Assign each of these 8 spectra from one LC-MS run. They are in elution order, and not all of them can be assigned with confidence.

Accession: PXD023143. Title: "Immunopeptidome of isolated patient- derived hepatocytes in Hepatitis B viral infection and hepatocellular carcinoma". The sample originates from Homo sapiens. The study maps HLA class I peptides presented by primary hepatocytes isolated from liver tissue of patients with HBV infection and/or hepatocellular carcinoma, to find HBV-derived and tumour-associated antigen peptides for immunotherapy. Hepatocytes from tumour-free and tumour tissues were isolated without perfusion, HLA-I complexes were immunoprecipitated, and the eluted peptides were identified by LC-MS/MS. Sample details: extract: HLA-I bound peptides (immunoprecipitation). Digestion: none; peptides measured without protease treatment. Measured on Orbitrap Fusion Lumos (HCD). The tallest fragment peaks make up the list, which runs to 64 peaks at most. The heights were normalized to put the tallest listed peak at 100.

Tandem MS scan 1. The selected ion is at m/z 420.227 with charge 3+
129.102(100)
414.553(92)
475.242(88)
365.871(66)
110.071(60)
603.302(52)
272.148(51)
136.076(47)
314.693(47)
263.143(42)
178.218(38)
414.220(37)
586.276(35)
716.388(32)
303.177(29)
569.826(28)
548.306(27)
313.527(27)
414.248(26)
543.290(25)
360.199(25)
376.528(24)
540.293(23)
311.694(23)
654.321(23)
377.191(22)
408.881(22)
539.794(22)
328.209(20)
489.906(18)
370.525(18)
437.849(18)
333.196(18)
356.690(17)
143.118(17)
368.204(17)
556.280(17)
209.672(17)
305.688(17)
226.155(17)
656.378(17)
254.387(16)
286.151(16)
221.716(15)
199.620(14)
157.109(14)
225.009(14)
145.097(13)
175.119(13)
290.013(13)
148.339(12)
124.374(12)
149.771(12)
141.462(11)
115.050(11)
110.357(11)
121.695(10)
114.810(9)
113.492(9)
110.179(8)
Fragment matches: {"y3 +HRY": 475.242, "y4 +Q": 603.302, "y5 +L": 716.388, "b2 +RE": 286.151, "b3 +K": 414.248, "b4 +E": 543.290, "b4 2+": 272.148, "b5 +L": 656.378, "y4-NH3": 586.276, "b4-H2O 2+": 263.143, "parent-H2O 3+": 414.220, "parent-NH3 3+": 414.553, "H immonium": 110.071, "Y immonium": 136.076}
Assignment: REKELQHRY [very high]

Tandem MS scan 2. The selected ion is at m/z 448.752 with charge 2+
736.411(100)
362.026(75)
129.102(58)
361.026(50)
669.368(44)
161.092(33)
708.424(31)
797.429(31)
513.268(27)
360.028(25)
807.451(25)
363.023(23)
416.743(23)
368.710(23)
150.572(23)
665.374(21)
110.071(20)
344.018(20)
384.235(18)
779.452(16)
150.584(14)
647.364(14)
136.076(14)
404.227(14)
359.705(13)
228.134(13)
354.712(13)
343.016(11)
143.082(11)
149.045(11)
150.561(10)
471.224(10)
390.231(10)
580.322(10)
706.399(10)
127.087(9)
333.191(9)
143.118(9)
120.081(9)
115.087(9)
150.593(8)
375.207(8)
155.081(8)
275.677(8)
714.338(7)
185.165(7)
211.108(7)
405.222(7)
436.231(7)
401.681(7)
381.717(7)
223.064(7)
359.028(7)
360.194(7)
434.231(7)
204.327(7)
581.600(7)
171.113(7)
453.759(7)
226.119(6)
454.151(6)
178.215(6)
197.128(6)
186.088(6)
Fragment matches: {"y2 +AA": 161.092, "y6": 513.268, "y7 +R": 669.368, "y8 +Q": 797.429, "b2 +VQ": 228.134, "b3 +R": 384.235, "b6 +PPS": 665.374, "b6 2+": 333.191, "b7 +A": 736.411, "b7 2+": 368.710, "b8 +A": 807.451, "b8 2+": 404.227, "y2-H2O": 143.082, "b2-NH3": 211.108, "b6-H2O": 647.364, "b7-H2O 2+": 359.705, "b7-NH3 2+": 360.194, "a8": 779.452}
Assignment: VQRPPSAAA [very high]

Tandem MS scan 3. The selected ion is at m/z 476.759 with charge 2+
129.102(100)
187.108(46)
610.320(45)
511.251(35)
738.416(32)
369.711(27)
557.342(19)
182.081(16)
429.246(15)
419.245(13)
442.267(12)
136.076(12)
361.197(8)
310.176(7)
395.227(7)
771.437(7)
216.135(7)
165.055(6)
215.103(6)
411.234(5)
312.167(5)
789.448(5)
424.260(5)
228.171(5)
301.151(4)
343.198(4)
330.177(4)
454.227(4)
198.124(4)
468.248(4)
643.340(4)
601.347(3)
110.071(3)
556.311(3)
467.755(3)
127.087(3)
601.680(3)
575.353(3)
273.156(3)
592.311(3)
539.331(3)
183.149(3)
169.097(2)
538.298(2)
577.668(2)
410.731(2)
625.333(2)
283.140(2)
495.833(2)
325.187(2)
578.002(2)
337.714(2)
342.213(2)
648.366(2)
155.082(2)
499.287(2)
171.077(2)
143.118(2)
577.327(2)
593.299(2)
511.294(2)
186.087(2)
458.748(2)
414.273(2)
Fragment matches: {"y1 +Y": 182.081, "y2 +K": 310.176, "y4 +GS": 454.227, "y5 +G": 511.251, "y6 +V": 610.320, "y7 +K": 738.416, "y7 2+": 369.711, "y8 2+ +V": 419.245, "b2 +DV": 215.103, "b3 +K": 343.198, "b4 +V": 442.267, "b5 +G": 499.287, "b6 +G": 556.311, "b7 +S": 643.340, "b8 +K": 771.437, "y6-H2O": 592.311, "y6-NH3": 593.299, "y7-NH3 2+": 361.197, "y8-NH3 2+": 410.731, "b3-H2O": 325.187, "b4-H2O": 424.260, "b6-H2O": 538.298, "b7-H2O": 625.333, "a2": 187.108, "a4": 414.273, "parent-H2O 2+": 467.755, "parent-NH3 2+": 468.248, "int(SK-H2O)": 198.124, "int(SK)": 216.135, "int(VK)": 228.171, "int(GSK)": 273.156, "int(VGGS)": 301.151, "int(GGSK)": 330.177, "int(KVGG)": 342.213, "Y immonium": 136.076}
Assignment: DVKVGGSKY [very high]

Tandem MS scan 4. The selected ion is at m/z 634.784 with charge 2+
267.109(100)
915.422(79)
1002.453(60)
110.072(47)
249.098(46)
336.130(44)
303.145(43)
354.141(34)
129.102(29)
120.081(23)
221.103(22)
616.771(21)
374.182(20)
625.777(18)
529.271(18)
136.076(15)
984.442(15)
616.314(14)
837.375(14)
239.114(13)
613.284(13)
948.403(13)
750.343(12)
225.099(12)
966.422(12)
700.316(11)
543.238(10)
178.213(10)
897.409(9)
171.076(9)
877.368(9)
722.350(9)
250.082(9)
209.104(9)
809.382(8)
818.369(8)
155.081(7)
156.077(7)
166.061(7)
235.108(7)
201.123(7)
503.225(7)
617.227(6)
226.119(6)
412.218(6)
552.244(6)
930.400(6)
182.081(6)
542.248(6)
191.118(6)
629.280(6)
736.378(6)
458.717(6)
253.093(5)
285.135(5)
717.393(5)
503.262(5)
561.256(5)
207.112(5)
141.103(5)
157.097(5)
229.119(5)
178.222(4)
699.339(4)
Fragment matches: {"y2 +HF": 303.145, "y3 +A": 374.182, "y4 +E": 503.225, "y5 +L": 616.314, "y7 +SD": 818.369, "y8 +P": 915.422, "y9 +S": 1002.453, "b2 +EH": 267.109, "b3 +S": 354.141, "b9": 966.422, "b10 2+ +H": 552.244, "y2-H2O": 285.135, "y8-H2O": 897.409, "y9-H2O": 984.442, "y10-H2O 2+": 561.256, "b2-H2O": 249.098, "b3-H2O": 336.130, "b8-H2O": 877.368, "b9-H2O": 948.403, "b10-H2O 2+": 543.238, "a2": 239.114, "parent-H2O 2+": 625.777, "int(DL-CO)": 201.123, "int(AH)": 209.104, "int(HS)": 225.099, "int(DL)": 229.119, "int(PSDLE)": 542.248, "int(PSDLEA)": 613.284, "H immonium": 110.072, "F immonium": 120.081}
Assignment: EHSPSDLEAHF [very high]

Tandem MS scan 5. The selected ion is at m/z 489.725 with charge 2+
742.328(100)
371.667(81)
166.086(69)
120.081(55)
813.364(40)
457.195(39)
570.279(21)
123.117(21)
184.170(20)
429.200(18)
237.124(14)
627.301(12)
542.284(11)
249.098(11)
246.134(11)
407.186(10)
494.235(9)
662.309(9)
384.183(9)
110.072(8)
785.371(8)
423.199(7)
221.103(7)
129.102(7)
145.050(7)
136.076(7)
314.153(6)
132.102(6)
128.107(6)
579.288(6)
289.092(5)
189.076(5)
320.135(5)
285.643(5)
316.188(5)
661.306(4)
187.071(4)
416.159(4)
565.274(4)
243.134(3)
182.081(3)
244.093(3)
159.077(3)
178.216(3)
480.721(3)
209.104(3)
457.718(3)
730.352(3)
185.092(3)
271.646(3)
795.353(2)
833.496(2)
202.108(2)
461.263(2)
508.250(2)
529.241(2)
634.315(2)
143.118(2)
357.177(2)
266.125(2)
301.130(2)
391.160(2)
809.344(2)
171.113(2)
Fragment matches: {"y1 +F": 166.086, "y2 +A": 237.124, "y7": 730.352, "b2 +[Gln->pyro-Glu]-QH": 249.098, "b3 +A": 320.135, "b4 +H": 457.195, "b5 +L": 570.279, "b5 2+": 285.643, "b6 +G": 627.301, "b6 2+": 314.153, "b7 +D": 742.328, "b7 2+": 371.667, "b8 +A": 813.364, "b8 2+": 407.186, "y4-H2O": 391.160, "b8-H2O": 795.353, "a2": 221.103, "a4": 429.200, "a5": 542.284, "a8": 785.371, "parent-H2O 2+": 480.721, "int(LG-CO)": 143.118, "int(DA-CO)": 159.077, "int(LG)": 171.113, "int(DA)": 187.071, "int(HA)": 209.104, "int(GDA)": 244.093, "int(LGDA)": 357.177, "int(HLGD)": 423.199, "H immonium": 110.072, "F immonium": 120.081}
Assignment: [Gln->pyro-Glu]-QHAHLGDAF [very high]

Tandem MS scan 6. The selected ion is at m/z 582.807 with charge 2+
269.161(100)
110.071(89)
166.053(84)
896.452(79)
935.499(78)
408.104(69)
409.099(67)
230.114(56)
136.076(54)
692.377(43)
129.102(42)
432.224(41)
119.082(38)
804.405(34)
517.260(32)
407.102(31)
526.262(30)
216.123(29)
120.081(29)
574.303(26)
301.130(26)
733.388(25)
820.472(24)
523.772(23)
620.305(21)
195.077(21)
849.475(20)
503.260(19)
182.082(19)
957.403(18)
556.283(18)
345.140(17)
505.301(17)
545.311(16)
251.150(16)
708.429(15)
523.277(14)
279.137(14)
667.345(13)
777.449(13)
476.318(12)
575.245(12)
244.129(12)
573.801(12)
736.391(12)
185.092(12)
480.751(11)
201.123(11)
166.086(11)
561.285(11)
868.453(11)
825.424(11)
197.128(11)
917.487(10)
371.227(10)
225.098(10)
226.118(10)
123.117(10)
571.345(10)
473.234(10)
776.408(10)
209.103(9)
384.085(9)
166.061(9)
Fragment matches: {"y2 +HL": 269.161, "y3 +Y": 432.224, "y4 +I": 545.311, "y5 +F": 692.377, "y6 +K": 820.472, "y7 +D": 935.499, "b2 +TQ": 230.114, "b3 +D": 345.140, "b4 +K": 473.234, "b5 +F": 620.305, "b6 +I": 733.388, "b7 +Y": 896.452, "b8 2+ +H": 517.260, "y2-H2O": 251.150, "y7-H2O": 917.487, "y8-H2O 2+": 523.277, "y8-NH3 2+": 523.772, "a7": 868.453, "parent-H2O 2+": 573.801, "int(DK)": 244.129, "int(YH)": 301.130, "int(FIYH)": 561.285, "H immonium": 110.071, "F immonium": 120.081, "Y immonium": 136.076}
Assignment: TQDKFIYHL [very high]

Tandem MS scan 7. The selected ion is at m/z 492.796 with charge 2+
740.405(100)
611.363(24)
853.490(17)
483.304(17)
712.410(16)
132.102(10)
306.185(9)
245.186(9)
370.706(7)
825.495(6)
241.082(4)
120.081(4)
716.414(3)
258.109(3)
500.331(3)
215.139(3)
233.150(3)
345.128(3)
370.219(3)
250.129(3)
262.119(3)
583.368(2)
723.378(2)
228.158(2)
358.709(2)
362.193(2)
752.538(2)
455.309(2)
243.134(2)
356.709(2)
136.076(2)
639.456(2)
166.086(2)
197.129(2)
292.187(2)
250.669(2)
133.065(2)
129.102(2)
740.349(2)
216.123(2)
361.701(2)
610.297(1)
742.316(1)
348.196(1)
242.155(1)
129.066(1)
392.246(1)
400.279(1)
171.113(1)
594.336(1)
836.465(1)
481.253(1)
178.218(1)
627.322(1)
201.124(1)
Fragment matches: {"y1 +L": 132.102, "y2 +L": 245.186, "b3 +VRN": 370.219, "b4 +L": 483.304, "b4 2+": 242.155, "b5 +Q": 611.363, "b5 2+": 306.185, "b6 +E": 740.405, "b6 2+": 370.706, "b7 +L": 853.490, "b4-H2O 2+": 233.150, "b5-NH3": 594.336, "b6-NH3": 723.378, "b6-H2O 2+": 361.701, "b6-NH3 2+": 362.193, "b7-NH3": 836.465, "a4": 455.309, "a5": 583.368, "a6": 712.410, "a7": 825.495, "int(EL-CO)": 215.139, "int(EL)": 243.134, "int(QE)": 258.109}
Assignment: VRNLQELL [low] or ARAALQELL [very low]

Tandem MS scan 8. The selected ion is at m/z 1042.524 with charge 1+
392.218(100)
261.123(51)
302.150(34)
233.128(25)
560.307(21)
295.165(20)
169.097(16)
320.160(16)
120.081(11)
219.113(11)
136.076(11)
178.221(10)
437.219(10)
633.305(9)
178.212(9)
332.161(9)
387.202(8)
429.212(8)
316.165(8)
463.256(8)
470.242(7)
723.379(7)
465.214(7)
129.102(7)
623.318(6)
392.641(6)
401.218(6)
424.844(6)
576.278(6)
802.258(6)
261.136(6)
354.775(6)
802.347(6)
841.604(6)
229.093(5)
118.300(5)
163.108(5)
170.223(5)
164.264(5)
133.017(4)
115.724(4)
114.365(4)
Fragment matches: {"y2 +YL": 295.165, "y3 +P": 392.218, "y4 +A": 463.256, "y5 +P": 560.307, "b2 +FA": 219.113, "b3 +T": 320.160, "b4-H2O": 465.214, "b6-H2O": 633.305, "int(PA)": 169.097, "int(YP-CO)": 233.128, "int(YP)": 261.123, "int(YPA)": 332.161, "int(YPAP)": 429.212, "F immonium": 120.081, "Y immonium": 136.076}
Assignment: FATYPAPYL [very high]